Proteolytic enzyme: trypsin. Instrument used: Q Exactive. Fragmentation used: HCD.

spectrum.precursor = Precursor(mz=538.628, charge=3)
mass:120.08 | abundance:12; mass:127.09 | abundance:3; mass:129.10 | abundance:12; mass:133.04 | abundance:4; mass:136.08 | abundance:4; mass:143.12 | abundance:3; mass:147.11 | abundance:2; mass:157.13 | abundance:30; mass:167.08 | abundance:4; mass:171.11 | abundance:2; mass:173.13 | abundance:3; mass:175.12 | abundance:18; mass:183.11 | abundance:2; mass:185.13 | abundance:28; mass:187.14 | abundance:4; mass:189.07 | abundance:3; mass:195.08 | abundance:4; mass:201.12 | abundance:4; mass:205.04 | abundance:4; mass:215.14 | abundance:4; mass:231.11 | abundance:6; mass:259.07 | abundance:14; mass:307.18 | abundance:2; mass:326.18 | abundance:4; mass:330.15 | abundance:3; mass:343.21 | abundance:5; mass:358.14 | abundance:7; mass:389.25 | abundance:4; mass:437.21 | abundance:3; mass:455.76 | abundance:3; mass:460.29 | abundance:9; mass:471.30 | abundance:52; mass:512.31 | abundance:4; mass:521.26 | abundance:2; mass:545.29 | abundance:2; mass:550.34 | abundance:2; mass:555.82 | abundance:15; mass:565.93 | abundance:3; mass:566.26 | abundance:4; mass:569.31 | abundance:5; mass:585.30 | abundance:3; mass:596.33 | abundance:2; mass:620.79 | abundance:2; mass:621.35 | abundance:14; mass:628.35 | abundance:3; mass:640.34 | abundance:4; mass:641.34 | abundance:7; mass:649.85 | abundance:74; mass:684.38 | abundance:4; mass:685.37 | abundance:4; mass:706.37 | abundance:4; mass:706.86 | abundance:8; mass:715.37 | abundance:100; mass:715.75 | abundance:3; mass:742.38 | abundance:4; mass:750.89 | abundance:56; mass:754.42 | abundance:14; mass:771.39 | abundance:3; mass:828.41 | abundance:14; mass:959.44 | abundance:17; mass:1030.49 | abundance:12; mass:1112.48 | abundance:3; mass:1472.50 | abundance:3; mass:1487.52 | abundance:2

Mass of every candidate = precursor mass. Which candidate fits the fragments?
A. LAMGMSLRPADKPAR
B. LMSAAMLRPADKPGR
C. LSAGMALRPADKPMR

Answer: A

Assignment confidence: firm
Fragment matches: a2 (157.13), int(SL-CO) (173.13), y1 (175.12), int(SL-H2O) (183.11), b2 (185.13), int(MG) (189.07), int(SL) (201.12), y3-NH3 (326.18), y3 (343.21), y8^2 (455.76), y4 (471.30), y9^2 (512.31), y10^2 (555.82), y5-NH3 (569.31), y11^2 (621.35), y6-NH3 (640.34), y12-NH3^2 (641.34), y12^2 (649.85), y13-H2O^2 (706.37), y13-NH3^2 (706.86), y13^2 (715.37), y14-NH3^2 (742.38), y14^2 (750.89), y7 (754.42)